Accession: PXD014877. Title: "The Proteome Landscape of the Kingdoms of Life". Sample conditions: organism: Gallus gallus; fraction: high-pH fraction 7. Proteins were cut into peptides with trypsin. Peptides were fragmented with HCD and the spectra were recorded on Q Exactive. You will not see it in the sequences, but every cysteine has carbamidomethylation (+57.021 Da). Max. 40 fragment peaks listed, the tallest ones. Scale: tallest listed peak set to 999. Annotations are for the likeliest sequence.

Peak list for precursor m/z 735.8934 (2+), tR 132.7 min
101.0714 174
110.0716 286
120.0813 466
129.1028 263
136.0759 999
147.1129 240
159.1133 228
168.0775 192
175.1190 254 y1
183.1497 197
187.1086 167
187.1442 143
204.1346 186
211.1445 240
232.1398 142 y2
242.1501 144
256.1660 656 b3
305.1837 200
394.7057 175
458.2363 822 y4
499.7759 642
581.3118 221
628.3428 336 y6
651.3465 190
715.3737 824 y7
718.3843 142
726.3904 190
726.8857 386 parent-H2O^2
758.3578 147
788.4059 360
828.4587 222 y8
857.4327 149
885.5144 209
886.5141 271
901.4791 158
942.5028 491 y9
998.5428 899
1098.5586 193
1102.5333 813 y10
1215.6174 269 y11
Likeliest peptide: AALLCNLSGLPEGR
Confidence: 0.99
Mods: only the fixed ones
Elemental formula: C62H107N19O20S
Mass error: +4.2 ppm
Intensity explained: 39%
Bond coverage: 9 of 13
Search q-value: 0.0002
Organism: Gallus gallus
Neutral mass: 1469.772 Da
Peptide ends: one end was not made by the enzyme
Order not fixed by the main ion series: A1-L3, G9-L10, P11-E12